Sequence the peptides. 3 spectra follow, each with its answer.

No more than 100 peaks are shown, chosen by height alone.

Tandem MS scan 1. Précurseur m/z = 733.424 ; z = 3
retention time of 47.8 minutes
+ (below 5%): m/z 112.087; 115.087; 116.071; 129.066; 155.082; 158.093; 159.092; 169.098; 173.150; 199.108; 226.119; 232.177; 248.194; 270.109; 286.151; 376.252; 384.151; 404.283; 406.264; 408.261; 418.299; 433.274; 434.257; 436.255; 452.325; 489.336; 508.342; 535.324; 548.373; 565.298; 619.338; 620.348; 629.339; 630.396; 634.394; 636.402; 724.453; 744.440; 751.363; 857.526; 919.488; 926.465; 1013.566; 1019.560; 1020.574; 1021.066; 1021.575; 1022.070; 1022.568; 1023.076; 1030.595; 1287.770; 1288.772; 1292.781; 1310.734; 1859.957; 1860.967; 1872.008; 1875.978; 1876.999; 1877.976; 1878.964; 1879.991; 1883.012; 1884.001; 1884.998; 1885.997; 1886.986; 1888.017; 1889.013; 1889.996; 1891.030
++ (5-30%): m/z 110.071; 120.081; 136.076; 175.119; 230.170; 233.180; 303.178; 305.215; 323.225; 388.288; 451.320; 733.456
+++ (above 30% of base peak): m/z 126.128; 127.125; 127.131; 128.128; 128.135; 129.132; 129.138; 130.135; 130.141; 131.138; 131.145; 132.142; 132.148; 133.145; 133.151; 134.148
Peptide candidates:
1. (+304.21)-Q(+0.98)MADTGK(+304.21)LNTLLQR | 98%
What each peak is: {"112.09": "Imm-R-NH3", "126.13": "tag reporter", "127.13": "tag reporter", "127.13": "tag reporter", "128.13": "tag reporter", "128.14": "tag reporter", "129.13": "tag reporter", "129.14": "tag reporter", "130.14": "tag reporter", "130.14": "tag reporter", "131.14": "tag reporter", "131.15": "tag reporter", "132.14": "tag reporter", "132.15": "tag reporter", "133.15": "tag reporter", "133.15": "tag reporter", "134.15": "tag reporter", "158.09": "y1-NH3", "175.12": "y1", "286.15": "y2-NH3", "303.18": "y2", "305.22": "tag ion", "406.26": "a1", "434.26": "b1", "565.30": "b2", "630.40": "y5", "724.45": "y10^2+", "744.44": "y6", "751.36": "b4", "857.53": "y7"}

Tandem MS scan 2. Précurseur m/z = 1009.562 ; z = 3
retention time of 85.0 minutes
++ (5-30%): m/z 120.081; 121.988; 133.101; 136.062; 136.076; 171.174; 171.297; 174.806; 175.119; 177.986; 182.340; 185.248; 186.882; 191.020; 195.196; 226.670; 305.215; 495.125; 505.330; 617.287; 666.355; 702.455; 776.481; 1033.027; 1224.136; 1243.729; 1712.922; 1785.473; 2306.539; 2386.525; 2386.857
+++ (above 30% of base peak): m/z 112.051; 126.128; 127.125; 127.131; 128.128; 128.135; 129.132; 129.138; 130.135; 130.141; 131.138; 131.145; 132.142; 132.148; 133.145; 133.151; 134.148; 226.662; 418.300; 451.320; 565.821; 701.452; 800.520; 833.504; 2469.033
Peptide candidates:
1. (+304.21)-LSPVVSNELLEQAFSQFGPVEK(+304.21) | 90%
What each peak is: {"120.08": "Imm-F", "126.13": "tag reporter", "127.13": "tag reporter", "127.13": "tag reporter", "128.13": "tag reporter", "128.14": "tag reporter", "129.13": "tag reporter", "129.14": "tag reporter", "130.14": "tag reporter", "130.14": "tag reporter", "131.14": "tag reporter", "131.15": "tag reporter", "132.14": "tag reporter", "132.15": "tag reporter", "133.15": "tag reporter", "133.15": "tag reporter", "134.15": "tag reporter", "305.22": "tag ion", "418.30": "b1", "451.32": "y1", "505.33": "b2", "701.45": "b4", "702.46": "b4 M+1", "776.48": "y4", "800.52": "b5", "833.50": "y5", "1243.73": "b9"}

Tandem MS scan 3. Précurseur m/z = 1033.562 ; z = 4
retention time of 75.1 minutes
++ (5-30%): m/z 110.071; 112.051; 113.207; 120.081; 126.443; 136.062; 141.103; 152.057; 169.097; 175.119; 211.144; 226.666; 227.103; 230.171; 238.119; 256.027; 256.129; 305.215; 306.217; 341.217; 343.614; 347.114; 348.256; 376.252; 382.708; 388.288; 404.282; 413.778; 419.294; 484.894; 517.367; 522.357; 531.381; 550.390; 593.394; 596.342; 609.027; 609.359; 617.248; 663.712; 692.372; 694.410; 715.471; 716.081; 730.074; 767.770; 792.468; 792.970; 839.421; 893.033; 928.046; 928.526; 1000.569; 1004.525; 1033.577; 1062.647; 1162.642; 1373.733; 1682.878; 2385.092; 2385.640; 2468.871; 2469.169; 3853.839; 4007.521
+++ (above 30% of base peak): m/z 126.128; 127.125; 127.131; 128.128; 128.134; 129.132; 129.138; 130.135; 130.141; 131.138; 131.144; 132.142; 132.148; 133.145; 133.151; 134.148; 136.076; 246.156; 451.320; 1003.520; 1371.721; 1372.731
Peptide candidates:
1. (+304.21)-VLPTYDASK(+304.21)VTASGPGLSSYGVPASLPVDFAIDAR selected as M+1 | 90%
What each peak is: {"120.08": "Imm-F", "126.13": "tag reporter", "127.13": "tag reporter", "127.13": "tag reporter", "128.13": "tag reporter", "128.13": "tag reporter", "129.13": "tag reporter", "129.14": "tag reporter", "130.14": "tag reporter", "130.14": "tag reporter", "131.14": "tag reporter", "131.14": "tag reporter", "132.14": "tag reporter", "132.15": "tag reporter", "133.15": "tag reporter", "133.15": "tag reporter", "134.15": "tag reporter", "136.08": "Imm-Y", "175.12": "y1", "238.12": "internal-PAS-H2O", "246.16": "y2", "256.13": "internal-PAS", "305.22": "tag ion", "306.22": "tag ion M+1", "404.28": "b1", "517.37": "b2", "692.37": "y6", "715.47": "b4", "792.47": "b9^2+", "792.97": "b9^2+ M+1", "928.05": "b12^2+", "1003.52": "y9", "1004.53": "y9 M+1", "1371.72": "y13", "1372.73": "y13 M+1", "1373.73": "y13 M+2"}

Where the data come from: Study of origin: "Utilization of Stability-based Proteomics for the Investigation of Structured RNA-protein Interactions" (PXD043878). Species: Homo sapiens. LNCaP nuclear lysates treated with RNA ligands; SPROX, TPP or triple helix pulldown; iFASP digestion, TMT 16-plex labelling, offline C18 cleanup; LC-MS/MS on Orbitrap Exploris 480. The sample: strain: LNCaP; material: nuclear lysate. The protein sample was treated with trypsin for digestion. The fragmentation method was HCD, and the measurements were made on Orbitrap Exploris 480.